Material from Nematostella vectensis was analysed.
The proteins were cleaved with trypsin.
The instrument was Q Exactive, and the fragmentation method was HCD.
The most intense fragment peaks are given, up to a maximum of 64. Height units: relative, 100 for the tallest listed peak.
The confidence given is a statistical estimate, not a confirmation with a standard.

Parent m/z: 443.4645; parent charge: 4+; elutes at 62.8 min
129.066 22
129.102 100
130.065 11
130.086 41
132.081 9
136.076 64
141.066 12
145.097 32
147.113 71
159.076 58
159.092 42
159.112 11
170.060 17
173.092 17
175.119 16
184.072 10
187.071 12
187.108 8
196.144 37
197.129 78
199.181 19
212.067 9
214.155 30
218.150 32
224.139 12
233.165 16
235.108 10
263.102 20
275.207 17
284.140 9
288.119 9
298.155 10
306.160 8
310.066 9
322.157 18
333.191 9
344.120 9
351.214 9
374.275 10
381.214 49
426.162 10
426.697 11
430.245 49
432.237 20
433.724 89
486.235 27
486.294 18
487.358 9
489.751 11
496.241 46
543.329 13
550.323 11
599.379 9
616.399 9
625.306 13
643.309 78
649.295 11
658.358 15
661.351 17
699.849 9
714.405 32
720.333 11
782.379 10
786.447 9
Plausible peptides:
* DAWKEYDSC[Carbamidomethyl]ELVKK [confident]
Formula: C78H119N19O26S; Mass error: -0.3 ppm; Matched intensity: 32%; Neutral mass: 1769.829 Da; Order not fixed by the main ion series: D1-A2, K4-Y6, S8-C9
Ion assignments: 129.102: y1-H2O, 147.113: y1, 136.076: imm Y, 159.076: a2, 159.092: imm W, 130.086: y1-NH3, 432.237: y7(2+), 275.207: y2, 187.071: b2, 489.751: y8(2+), 374.275: y3, 616.399: y5, 599.379: y5-NH3, 699.849: y11(2+), 487.358: y4
Likely also present: NNDLPWK (2+, m/z 443.73): 333.191: y2, 344.120: b3, 430.245: y3, 543.329: y4, 658.358: y5